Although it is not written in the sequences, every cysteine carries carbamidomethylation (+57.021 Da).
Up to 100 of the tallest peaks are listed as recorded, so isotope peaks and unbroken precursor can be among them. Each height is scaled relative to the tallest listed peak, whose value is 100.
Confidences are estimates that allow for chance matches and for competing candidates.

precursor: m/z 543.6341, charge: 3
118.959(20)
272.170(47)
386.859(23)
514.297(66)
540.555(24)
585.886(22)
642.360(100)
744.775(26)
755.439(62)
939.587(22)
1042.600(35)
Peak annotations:
  272.17 y2 +PR
  514.30 y4 +IE
  642.36 y5 +Q
  755.44 y6 +L
  1042.60 y9 +SSL
Sequence: SSLADISSLLQIEPR [90%]
Modifications: none; Formula: C70H121N19O25; Calculated monoisotopic mass: 1627.8781 Da; Precursor mass error: +1.5 ppm; Share of listed intensity explained: 69%; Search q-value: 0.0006; From protein: Mitochondrial import receptor subunit TOM34 (Tomm34, Q3KRD5); Location: 279-293; Protein's organism: Rattus norvegicus; Measured neutral mass: 1627.880 Da

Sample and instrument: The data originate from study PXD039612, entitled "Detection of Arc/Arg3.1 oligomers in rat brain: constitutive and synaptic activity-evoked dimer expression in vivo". Species: Rattus norvegicus. Proteolysis was carried out with trypsin. These are HCD spectra acquired on Orbitrap Exploris 480.